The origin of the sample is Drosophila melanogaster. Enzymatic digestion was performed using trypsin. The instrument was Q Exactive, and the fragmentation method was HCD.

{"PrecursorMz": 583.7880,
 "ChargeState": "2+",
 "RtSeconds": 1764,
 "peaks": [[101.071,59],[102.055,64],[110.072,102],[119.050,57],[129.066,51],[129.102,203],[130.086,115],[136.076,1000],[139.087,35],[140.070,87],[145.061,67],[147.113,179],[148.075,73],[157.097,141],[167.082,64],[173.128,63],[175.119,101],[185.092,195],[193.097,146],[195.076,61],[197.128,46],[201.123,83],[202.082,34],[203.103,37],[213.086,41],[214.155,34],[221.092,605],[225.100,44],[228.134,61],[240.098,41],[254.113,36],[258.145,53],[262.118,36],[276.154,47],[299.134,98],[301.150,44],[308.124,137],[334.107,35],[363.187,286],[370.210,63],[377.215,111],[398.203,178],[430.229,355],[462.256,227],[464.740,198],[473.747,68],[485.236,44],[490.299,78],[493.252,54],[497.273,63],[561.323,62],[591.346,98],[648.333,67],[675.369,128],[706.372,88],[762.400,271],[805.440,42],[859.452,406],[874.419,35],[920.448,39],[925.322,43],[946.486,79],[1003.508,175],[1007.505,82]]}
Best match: YGSPSNVVSEK (secure, 99%)
Molecular formula: C50H79N13O19
Calculated mass: 1165.5615 Da
Error: -0.1 ppm
Matched intensity: 74%
Bonds covered: 10 of 10
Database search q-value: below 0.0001
Protein match: GH01576p (msk, Q86NK4)
Position in protein: 276-286
Residues whose order the peaks leave open: none
Annotated peaks: y1 (147.113), y2 (276.154), y3 (363.187), y4 (462.256), y5 (561.323), y6 (675.369), y7 (762.400), y8 (859.452), y8 2+ (430.229), y9 (946.486), y9 2+ (473.747), y10 (1003.508), b2 (221.092), b3 (308.124), y1-H2O (129.102), y1-NH3 (130.086), y2-H2O (258.145), y9-H2O 2+ (464.740), y10-H2O 2+ (493.252), a2 (193.097), internal-GS (145.061), internal-SP-CO (157.097), internal-SP-H2O (167.082), internal-SP (185.092), internal-SN (202.082), internal-PSN (299.134), internal-SNV (301.150), internal-PSNV (398.203), internal-PSNVV (497.273), immonium E (102.055), immonium Y (136.076)